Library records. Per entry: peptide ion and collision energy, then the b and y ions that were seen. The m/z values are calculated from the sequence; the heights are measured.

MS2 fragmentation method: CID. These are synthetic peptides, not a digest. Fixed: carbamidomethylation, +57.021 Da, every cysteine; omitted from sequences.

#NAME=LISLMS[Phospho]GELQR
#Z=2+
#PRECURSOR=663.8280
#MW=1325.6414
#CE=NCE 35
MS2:
227.175; 25 b2 / 301.666; 7 y5 2+ / 303.178; 26 y2 / 314.207; 15 b3 / 385.166; 8 y6 2+ / 416.262; 47 y3 / 427.292; 25 b4 / 450.686; 9 y7 2+ / 507.228; 10 y8 2+ / 545.304; 13 y4
550.744; 84 y9 2+ / 558.332; 35 b5 / 602.326; 58 y5 / 607.286; 51 y10 2+ / 725.330; 2 b6 / 769.324; 60 y6 / 782.352; 4 b7 / 900.365; 56 y7 / 911.394; 13 b8 / 1013.449; 15 y8
1024.479; 5 b9 / 1100.481; 100 y9 / 1152.537; 14 b10

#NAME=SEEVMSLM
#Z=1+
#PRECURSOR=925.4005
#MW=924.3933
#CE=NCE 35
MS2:
346.124; 1 b3 / 445.193; 5 b4 / 481.215; 8 y4 / 576.233; 14 b5 / 580.283; 5 y5 / 663.265; 21 b6 / 709.326; 3 y6 / 776.349; 100 b7

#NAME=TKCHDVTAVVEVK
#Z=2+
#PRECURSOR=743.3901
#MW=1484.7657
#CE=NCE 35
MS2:
230.150; 7 b2 / 246.181; 15 y2 / 371.171; 2 b6 2+ / 373.226; 2 y7 2+ / 375.224; 13 y3 / 390.181; 17 b3 / 421.695; 1 b7 2+ / 457.213; 2 b8 2+ / 474.292; 17 y4 / 480.274; 1 y9 2+
506.748; 12 b9 2+ / 527.240; 13 b4 / 548.803; 7 y10 2+ / 556.282; 10 b10 2+ / 573.361; 11 y5 / 620.803; 47 b11 2+ / 628.819; 100 y11 2+ / 642.266; 23 b5 / 644.398; 15 y6 / 670.337; 24 b12 2+
692.866; 17 y12 2+ / 842.383; 6 b7 / 844.514; 32 y8 / 913.420; 10 b8 / 959.541; 36 y9 / 1012.488; 27 b9 / 1096.600; 54 y10 / 1111.556; 27 b10 / 1240.599; 34 b11 / 1256.630; 34 y11
1339.667; 11 b12

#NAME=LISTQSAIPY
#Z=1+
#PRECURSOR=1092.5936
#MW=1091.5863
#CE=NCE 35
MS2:
543.314; 2 b5 / 701.383; 24 b7 / 779.393; 9 y7 / 814.467; 100 b8 / 911.520; 6 b9

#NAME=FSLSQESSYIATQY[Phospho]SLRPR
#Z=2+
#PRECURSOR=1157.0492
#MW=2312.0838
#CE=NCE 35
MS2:
428.273; 6 y3 / 435.224; 3 b4 / 541.357; 6 y4 / 563.282; 3 b5 / 586.285; 3 y9 2+ / 628.389; 25 y5 / 642.827; 2 y10 2+ / 692.325; 8 b6 / 724.358; 3 y11 2+ / 767.874; 10 y12 2+
779.357; 4 b7 / 811.390; 39 y13 2+ / 866.389; 15 b8 / 871.419; 43 y6 / 875.912; 13 y14 2+ / 939.941; 5 y15 2+ / 983.457; 56 y16 2+ / 999.477; 36 y7 / 1021.467; 7 b17 2+ / 1029.452; 9 b9
1039.999; 49 y17 2+ / 1069.993; 2 b18 2+ / 1083.515; 30 y18 2+ / 1100.525; 80 y8 / 1142.536; 17 b10 / 1171.562; 100 y9 / 1213.573; 6 b11 / 1284.646; 76 y10 / 1442.680; 5 b13 / 1447.709; 41 y11
1534.741; 31 y12 / 1621.773; 37 y13 / 1685.709; 3 b14 / 1750.816; 8 y14 / 1772.741; 1 b15 / 1965.907; 1 y16

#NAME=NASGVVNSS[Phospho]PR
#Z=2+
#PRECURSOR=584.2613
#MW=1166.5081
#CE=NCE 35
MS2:
175.119; 4 y1 / 186.087; 16 b2 / 272.172; 30 y2 / 273.119; 4 b3 / 330.141; 4 b4 / 419.695; 4 y7 2+ / 429.209; 31 b5 / 439.170; 17 y3 / 448.205; 5 y8 2+ / 491.721; 34 y9 2+
526.202; 100 y4 / 527.240; 35 y10 2+ / 528.278; 23 b6 / 640.245; 39 y5 / 642.321; 6 b7 / 729.353; 13 b8 / 739.313; 84 y6 / 838.382; 8 y7 / 895.403; 31 y8 / 896.351; 19 b9
982.435; 37 y9 / 993.404; 3 b10

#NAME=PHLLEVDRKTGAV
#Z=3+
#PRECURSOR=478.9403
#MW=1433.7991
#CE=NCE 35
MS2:
189.123; 2 y2 / 235.119; 36 b2 / 295.668; 1 b5 2+ / 316.198; 10 y6 2+ / 347.193; 1 y4 / 348.203; 5 b3 / 373.711; 2 y7 2+ / 402.716; 2 b7 2+ / 423.246; 22 y8 2+ / 461.287; 16 b4
487.767; 6 y9 2+ / 544.814; 35 b9 2+ / 590.330; 30 b5 / 595.338; 5 b10 2+ / 600.851; 100 y11 2+ / 623.849; 1 b11 2+ / 631.389; 3 y6 / 659.367; 14 b12 2+ / 669.380; 53 y12 2+ / 689.398; 3 b6
746.416; 2 y7 / 804.425; 2 b7 / 845.484; 1 y8 / 974.527; 1 y9

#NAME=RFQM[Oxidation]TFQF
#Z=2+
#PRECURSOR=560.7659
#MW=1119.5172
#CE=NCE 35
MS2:
166.086; 8 y1 / 294.145; 25 y2 / 340.663; 3 b5 2+ / 414.197; 54 b6 2+ / 432.235; 8 b3 / 441.213; 5 y3 / 478.226; 100 b7 2+ / 542.261; 17 y4 / 579.271; 12 b4 / 680.318; 20 b5
689.296; 4 y5 / 817.355; 1 y6 / 827.387; 62 b6 / 955.445; 30 b7

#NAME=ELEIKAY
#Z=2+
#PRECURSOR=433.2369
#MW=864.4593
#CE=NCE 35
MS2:
182.081; 27 y1 / 243.134; 5 b2 / 253.118; 9 y2 / 312.174; 9 y5 2+ / 372.177; 2 b3 / 381.213; 100 y3 / 485.261; 1 b4 / 494.297; 22 y4 / 623.340; 15 y5 / 684.393; 6 b6

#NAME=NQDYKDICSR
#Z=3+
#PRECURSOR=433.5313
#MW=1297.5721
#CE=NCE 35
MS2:
175.119; 1 y1 / 211.594; 4 y3 2+ / 262.151; 12 y2 / 268.136; 11 y4 2+ / 325.650; 5 y5 2+ / 358.136; 1 b3 / 382.664; 3 b6 2+ / 389.697; 11 y6 2+ / 422.182; 100 y3 / 439.206; 2 b7 2+
471.229; 2 y7 2+ / 519.221; 3 b8 2+ / 521.199; 1 b4 / 528.743; 11 y8 2+ / 535.266; 14 y4 / 592.772; 4 y9 2+ / 649.294; 1 b5 / 650.293; 10 y5 / 764.321; 1 b6